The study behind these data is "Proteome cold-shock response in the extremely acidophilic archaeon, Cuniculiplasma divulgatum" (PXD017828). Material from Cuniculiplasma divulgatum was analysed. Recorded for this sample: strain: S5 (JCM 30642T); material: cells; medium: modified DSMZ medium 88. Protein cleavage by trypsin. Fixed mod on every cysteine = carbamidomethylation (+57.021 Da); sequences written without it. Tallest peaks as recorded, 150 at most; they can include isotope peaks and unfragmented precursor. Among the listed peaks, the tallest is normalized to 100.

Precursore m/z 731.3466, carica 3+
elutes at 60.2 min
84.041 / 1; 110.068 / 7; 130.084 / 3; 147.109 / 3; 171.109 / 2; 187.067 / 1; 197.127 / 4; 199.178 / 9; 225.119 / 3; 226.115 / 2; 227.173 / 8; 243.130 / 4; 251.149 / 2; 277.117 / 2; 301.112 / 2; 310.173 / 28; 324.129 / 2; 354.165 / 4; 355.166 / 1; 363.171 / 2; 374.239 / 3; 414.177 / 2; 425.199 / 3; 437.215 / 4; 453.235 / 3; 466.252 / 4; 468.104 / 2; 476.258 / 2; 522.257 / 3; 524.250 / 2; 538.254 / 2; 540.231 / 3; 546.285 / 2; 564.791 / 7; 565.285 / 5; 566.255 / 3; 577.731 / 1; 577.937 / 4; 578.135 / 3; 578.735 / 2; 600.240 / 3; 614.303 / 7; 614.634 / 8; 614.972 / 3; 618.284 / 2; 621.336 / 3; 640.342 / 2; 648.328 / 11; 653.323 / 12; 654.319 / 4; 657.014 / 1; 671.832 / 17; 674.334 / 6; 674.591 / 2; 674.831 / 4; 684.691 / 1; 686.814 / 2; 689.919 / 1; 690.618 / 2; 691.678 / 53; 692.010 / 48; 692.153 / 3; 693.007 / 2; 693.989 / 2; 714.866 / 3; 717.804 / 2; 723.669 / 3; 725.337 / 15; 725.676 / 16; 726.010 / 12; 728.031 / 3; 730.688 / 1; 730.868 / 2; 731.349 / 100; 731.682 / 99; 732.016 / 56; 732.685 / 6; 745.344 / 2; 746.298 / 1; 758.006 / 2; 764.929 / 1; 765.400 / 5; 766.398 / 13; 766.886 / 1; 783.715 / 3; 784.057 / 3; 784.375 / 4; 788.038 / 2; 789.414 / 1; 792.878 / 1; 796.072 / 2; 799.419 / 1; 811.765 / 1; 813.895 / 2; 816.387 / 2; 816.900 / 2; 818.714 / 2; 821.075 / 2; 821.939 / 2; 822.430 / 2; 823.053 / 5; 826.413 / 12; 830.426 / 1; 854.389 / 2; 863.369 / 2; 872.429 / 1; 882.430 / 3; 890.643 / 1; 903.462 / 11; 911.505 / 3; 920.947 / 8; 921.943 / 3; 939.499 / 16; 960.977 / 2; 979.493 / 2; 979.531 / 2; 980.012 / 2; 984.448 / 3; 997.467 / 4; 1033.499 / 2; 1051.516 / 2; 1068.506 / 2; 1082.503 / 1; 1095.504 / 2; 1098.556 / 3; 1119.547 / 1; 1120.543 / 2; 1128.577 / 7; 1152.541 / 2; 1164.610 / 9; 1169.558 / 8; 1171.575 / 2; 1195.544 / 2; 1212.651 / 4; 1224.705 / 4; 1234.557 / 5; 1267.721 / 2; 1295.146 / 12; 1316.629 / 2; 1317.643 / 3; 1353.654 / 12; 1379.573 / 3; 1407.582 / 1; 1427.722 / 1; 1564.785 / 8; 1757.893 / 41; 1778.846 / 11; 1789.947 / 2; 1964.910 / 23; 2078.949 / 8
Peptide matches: {"LNGEFDSLFTANEENHGGIK": 0.90}
Chemical formula: C95H142N26O34
Monoisotopic mass: 2191.0182 Da
Mass error: -0.1 ppm
Explained intensity: 37%
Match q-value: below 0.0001
Residues whose order the peaks leave open: G3-E4, D6-L8, N12-H16, G17-K20
Ion assignments: 130.08 is y1-NH3; 374.24 is y4; 725.34 is p-H2O³⁺; 725.68 is p-H2O³⁺ M+1; 726.01 is p-H2O³⁺ M+2; 731.35 is p³⁺; 731.68 is p³⁺ M+1; 732.02 is p³⁺ M+2; 746.30 is b7-NH3; 816.39 is y15²⁺; 997.47 is y9; 1068.51 is y10; 1152.54 is y11-NH3; 1169.56 is y11; 1316.63 is y12; 1317.64 is y12 M+1; 1778.85 is y16; 1964.91 is y18; 2078.95 is y19